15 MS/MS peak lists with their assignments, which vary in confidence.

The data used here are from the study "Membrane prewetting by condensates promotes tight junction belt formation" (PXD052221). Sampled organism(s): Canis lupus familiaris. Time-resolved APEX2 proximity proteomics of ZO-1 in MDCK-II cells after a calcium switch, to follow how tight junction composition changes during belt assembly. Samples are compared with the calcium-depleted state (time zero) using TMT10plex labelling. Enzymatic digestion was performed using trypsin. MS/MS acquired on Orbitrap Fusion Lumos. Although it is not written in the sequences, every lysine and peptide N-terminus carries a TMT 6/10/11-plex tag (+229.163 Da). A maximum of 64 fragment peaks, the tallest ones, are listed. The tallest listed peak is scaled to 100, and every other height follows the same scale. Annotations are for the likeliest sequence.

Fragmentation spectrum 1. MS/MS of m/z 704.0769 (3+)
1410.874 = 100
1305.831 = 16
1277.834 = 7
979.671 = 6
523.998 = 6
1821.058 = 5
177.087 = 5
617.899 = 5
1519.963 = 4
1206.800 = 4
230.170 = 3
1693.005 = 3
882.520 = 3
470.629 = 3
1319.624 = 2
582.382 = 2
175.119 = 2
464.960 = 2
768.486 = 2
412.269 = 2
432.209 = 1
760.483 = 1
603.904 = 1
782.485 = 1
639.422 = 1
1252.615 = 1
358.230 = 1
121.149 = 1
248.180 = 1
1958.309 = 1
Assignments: nothing assigned
Ranked matches: none found

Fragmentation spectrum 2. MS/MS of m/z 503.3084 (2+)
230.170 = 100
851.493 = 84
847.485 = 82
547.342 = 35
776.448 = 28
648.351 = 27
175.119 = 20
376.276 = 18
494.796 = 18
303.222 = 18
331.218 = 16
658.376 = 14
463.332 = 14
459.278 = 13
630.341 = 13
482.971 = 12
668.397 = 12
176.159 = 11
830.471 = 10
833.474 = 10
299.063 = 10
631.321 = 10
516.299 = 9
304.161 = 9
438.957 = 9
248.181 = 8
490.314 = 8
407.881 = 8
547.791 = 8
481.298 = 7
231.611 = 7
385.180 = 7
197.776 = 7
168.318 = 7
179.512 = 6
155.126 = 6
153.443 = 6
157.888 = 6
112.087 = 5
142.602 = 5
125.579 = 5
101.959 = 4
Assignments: nothing assigned
Ranked matches: no reliable match

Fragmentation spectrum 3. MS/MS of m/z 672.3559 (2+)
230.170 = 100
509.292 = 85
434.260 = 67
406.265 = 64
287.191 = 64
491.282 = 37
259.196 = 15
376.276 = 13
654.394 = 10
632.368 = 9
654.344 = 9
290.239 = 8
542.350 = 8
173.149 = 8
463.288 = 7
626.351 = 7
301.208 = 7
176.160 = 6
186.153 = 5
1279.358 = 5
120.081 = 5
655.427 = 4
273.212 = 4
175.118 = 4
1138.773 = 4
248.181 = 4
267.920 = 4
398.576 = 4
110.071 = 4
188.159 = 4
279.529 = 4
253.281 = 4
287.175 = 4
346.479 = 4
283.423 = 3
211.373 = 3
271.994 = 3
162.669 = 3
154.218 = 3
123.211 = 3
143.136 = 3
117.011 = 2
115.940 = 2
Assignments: nothing assigned
Ranked matches: no confident match

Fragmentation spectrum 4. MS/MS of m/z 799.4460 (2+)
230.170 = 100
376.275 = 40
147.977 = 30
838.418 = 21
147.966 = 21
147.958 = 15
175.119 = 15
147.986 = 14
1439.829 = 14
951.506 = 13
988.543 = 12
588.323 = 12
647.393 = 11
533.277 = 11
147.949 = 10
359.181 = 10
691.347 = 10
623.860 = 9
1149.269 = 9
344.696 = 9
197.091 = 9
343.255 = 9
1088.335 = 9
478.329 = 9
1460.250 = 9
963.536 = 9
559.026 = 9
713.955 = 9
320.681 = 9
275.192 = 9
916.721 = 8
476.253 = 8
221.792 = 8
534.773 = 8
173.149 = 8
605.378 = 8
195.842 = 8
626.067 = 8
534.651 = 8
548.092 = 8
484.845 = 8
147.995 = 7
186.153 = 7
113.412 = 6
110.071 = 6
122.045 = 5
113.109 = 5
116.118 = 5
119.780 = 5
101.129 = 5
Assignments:
| m/z | ion |
|---|---|
| 230.170 | whole tag |
| 376.275 | y1 |
| 533.277 | b3 |
| 647.393 | y4 |
| 691.347 | b5 |
| 838.418 | b6 |
| 951.506 | b7 |
Ranked matches:
  STDSAFLPSSK [75%]

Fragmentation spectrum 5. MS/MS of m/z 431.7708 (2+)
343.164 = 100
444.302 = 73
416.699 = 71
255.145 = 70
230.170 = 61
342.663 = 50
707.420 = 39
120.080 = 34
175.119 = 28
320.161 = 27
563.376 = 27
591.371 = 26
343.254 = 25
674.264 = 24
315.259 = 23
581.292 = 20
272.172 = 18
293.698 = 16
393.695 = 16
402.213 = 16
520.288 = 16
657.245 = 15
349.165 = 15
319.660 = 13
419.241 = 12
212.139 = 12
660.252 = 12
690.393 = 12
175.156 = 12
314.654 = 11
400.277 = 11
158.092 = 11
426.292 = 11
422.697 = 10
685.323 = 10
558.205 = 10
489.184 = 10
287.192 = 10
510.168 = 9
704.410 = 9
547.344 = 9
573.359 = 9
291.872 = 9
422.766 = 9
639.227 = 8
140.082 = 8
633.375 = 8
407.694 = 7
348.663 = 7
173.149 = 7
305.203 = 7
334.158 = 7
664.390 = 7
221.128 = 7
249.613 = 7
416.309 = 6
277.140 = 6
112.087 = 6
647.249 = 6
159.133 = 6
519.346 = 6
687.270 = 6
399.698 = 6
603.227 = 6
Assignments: nothing assigned
Ranked matches: unknown

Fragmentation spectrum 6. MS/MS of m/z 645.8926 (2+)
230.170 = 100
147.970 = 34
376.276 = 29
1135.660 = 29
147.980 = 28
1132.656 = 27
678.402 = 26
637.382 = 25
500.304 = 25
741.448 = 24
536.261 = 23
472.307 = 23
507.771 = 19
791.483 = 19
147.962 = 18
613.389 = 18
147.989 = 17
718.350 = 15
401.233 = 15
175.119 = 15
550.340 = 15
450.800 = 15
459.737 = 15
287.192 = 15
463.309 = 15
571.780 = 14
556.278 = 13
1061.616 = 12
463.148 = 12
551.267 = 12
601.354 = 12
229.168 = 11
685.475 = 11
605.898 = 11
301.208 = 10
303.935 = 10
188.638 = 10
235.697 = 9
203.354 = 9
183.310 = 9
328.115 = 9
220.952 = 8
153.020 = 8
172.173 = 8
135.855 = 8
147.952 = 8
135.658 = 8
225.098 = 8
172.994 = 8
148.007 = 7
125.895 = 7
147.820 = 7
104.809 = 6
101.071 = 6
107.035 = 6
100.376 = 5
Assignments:
| m/z | ion |
|---|---|
| 101.071 | imm(Q) |
| 230.170 | whole tag |
| 287.192 | b1 |
| 376.276 | y1 |
| 401.233 | b2 |
| 463.309 | y2 |
| 472.307 | a3 |
| 500.304 | b3 |
| 550.340 | y3 |
| 613.389 | b4 |
| 637.382 | p-NH3++ |
| 678.402 | y4 |
| 741.448 | b5 |
| 791.483 | y5 |
Ranked matches:
  GNVLQSSK [95%]
Monoisotopic mass: 1289.7709 Da | Precursor error: -0.2 ppm | Share of listed intensity explained: 40% | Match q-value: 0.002 | Order not fixed by the main ion series: none

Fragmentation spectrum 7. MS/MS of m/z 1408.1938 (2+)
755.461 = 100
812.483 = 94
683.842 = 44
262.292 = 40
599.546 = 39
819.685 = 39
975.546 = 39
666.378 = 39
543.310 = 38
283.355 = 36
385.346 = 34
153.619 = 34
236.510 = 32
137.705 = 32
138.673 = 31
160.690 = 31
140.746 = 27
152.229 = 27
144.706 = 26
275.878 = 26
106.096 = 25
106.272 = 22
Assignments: nothing assigned
Ranked matches: unidentified

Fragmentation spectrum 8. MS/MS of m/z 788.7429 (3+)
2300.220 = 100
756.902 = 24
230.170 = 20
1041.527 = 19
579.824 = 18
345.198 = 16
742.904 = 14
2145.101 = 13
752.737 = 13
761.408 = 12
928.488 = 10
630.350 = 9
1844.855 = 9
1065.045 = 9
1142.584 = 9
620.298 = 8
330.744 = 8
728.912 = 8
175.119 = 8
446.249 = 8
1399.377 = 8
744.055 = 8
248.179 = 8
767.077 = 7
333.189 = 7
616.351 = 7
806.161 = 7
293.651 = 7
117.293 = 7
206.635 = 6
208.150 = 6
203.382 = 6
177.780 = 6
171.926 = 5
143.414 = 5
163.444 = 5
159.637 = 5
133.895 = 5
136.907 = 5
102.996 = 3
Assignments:
| m/z | ion |
|---|---|
| 175.119 | y1 |
| 230.170 | whole tag |
| 333.189 | y3 |
| 345.198 | b1 |
| 446.249 | b2 |
| 579.824 | b6++ |
| 620.298 | y6 |
| 630.350 | b7++ |
| 742.904 | b9++ |
| 1041.527 | y10-CH4SO |
| 1142.584 | y11-CH4SO |
Ranked matches:
  DTPKEETPQLM[Oxidation]GTEASR [95%]
Monoisotopic mass: 2363.2044 Da | Precursor error: +1.0 ppm | Share of listed intensity explained: 30% | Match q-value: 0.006 | From protein: Proline rich coiled-coil 2A (PRRC2A, A0A8C0MFG3) | Species: Canis lupus | Order not fixed by the main ion series: P3-E6, P8-Q9, L10-M11, G12-E14, A15-S16

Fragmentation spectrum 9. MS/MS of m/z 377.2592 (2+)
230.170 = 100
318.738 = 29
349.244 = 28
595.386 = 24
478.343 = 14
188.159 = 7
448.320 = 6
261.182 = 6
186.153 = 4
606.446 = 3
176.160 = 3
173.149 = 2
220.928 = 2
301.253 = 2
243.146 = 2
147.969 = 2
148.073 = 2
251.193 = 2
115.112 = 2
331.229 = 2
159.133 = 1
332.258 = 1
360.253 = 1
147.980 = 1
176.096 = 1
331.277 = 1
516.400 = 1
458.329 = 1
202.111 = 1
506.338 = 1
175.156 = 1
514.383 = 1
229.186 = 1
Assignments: nothing assigned
Ranked matches: unknown

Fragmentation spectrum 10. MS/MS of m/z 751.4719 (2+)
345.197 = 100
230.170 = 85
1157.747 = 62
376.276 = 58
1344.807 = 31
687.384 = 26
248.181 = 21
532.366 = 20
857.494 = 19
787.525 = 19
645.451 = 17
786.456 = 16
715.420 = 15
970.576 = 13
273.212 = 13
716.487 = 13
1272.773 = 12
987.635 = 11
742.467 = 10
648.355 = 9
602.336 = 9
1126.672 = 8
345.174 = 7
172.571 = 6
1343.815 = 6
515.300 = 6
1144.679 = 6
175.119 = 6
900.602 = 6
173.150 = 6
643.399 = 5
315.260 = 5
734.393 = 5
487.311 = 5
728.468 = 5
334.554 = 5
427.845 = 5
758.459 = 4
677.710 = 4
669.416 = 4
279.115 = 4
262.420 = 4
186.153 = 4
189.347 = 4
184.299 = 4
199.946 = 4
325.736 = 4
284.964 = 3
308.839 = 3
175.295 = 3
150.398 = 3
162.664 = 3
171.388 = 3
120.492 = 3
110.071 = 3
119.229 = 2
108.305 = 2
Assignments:
| m/z | ion |
|---|---|
| 230.170 | whole tag |
| 345.197 | b1 |
| 376.276 | y1 |
| 487.311 | a3 |
| 515.300 | b3 |
| 645.451 | y3 |
| 742.467 | p-H2O++ |
| 857.494 | b5 |
| 970.576 | b6 |
| 987.635 | y5 |
| 1126.672 | b7 |
| 1157.747 | y7 |
Ranked matches:
  DIGWRIRK [25%]

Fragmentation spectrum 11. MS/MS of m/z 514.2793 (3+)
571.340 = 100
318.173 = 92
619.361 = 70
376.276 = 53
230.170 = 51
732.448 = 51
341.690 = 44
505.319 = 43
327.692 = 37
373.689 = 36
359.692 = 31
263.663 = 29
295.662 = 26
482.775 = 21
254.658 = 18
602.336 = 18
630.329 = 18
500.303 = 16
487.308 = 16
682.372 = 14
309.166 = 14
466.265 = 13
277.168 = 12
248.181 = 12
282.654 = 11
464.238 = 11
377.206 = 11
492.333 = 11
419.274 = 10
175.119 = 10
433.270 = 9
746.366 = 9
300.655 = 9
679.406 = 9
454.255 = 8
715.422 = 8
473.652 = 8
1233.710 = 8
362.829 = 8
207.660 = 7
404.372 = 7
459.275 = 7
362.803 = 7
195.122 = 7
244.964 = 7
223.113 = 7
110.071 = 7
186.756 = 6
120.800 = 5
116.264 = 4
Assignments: nothing assigned
Ranked matches: no confident match

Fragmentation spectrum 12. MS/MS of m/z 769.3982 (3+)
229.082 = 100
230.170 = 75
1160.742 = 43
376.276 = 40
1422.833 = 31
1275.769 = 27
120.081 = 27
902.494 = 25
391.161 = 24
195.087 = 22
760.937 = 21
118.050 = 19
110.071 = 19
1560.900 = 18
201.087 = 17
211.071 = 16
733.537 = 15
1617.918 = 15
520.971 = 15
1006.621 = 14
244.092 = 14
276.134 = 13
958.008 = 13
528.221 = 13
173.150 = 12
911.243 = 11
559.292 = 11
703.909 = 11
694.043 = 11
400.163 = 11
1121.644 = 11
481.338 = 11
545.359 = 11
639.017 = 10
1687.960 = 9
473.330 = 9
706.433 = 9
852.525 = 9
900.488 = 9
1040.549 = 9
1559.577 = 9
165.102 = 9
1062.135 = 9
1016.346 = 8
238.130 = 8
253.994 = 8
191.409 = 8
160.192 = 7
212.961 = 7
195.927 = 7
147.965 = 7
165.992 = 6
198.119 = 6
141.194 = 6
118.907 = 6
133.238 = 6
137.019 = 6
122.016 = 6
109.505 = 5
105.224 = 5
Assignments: nothing assigned
Ranked matches: unknown

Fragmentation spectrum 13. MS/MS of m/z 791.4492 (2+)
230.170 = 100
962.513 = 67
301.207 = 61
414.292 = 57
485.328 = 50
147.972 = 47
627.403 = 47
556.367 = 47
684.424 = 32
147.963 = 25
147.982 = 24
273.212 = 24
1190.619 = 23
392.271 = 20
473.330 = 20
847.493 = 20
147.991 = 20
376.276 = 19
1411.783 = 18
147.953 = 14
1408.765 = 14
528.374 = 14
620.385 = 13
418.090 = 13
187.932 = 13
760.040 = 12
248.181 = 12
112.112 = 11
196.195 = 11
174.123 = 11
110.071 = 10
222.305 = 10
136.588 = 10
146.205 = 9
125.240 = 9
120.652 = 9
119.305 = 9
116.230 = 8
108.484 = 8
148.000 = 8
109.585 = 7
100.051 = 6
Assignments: nothing assigned
Ranked matches: unidentified

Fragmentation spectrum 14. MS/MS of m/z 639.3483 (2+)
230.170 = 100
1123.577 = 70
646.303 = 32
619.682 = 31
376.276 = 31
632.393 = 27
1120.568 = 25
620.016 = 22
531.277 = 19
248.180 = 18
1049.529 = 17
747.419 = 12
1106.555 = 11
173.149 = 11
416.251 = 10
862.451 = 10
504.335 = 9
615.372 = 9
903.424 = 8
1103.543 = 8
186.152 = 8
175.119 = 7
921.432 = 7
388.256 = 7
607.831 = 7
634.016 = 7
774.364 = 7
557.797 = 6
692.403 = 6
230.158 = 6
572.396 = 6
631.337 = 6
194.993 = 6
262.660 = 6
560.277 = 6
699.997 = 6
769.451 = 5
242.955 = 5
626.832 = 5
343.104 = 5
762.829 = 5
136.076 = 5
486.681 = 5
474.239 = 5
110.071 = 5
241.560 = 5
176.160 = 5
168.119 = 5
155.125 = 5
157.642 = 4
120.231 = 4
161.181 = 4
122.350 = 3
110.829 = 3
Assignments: nothing assigned
Ranked matches: unknown

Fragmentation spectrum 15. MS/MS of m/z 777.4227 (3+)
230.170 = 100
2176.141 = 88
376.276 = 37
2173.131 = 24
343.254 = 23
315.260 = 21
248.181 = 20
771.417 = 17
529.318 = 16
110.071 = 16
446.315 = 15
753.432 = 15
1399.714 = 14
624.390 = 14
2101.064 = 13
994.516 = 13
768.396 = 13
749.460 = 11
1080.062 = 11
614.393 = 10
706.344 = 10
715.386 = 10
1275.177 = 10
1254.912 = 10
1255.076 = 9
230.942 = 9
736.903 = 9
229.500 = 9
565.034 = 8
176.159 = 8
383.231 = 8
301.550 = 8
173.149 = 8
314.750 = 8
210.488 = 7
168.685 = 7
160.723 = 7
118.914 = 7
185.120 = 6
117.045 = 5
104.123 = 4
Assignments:
| m/z | ion |
|---|---|
| 230.170 | whole tag |
| 315.260 | a1 |
| 343.254 | b1 |
| 376.276 | y1 |
| 529.318 | b3 |
| 624.390 | y3 |
| 715.386 | b5 |
| 753.432 | y4 |
| 771.417 | p-H2O+++ |
| 994.516 | y14++ |
Ranked matches:
  LGEGEGSMTKEEFTK [90%]
Monoisotopic mass: 2329.2444 Da | Precursor error: +0.8 ppm | Share of listed intensity explained: 40% | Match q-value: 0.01 | Order not fixed by the main ion series: G2-E3, G4-E5, G6-E11, F13-T14